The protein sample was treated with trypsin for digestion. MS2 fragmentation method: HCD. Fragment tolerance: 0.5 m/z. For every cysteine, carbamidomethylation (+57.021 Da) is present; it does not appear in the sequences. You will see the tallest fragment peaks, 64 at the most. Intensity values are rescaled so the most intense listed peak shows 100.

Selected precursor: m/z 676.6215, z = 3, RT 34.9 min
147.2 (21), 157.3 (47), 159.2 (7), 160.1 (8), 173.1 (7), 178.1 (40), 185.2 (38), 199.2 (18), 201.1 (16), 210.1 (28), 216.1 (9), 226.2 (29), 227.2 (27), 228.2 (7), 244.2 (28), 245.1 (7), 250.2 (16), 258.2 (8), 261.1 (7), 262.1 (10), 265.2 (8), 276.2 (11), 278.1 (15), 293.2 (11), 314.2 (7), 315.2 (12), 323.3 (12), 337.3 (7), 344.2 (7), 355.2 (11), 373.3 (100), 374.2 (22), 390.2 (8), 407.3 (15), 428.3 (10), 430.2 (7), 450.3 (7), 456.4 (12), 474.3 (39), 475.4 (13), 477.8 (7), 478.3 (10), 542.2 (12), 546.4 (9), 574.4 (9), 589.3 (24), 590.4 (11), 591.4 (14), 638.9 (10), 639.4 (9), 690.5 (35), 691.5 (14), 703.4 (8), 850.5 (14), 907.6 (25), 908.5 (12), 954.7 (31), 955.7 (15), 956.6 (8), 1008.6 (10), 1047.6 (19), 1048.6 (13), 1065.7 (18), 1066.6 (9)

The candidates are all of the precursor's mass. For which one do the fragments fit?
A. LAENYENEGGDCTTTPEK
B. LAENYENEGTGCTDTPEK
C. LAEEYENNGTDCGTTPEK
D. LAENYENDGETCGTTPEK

Candidate B: LAENYENEGTGCTDTPEK. Compare the matched b and y ions: 10 for A, 14 for B, 10 for C and 8 for D.

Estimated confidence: 0.99
Assignments: 147.2 (y1), 276.2 (y2), 373.3 (y3), 474.3 (y4), 589.3 (y5), 690.5 (y6), 850.5 (y7), 907.6 (y8), 1008.6 (y9), 1065.7 (y10), 185.2 (b2), 314.2 (b3), 428.3 (b4), 591.4 (b5), 258.2 (y2-H2O), 355.2 (y3-H2O), 456.4 (y4-H2O), 574.4 (b5-NH3), 703.4 (b6-NH3), 157.3 (a2), 374.2 (y3 iso1), 475.4 (y4 iso1), 590.4 (y5 iso1), 691.5 (y6 iso1), 908.5 (y8 iso1), 1066.6 (y10 iso1)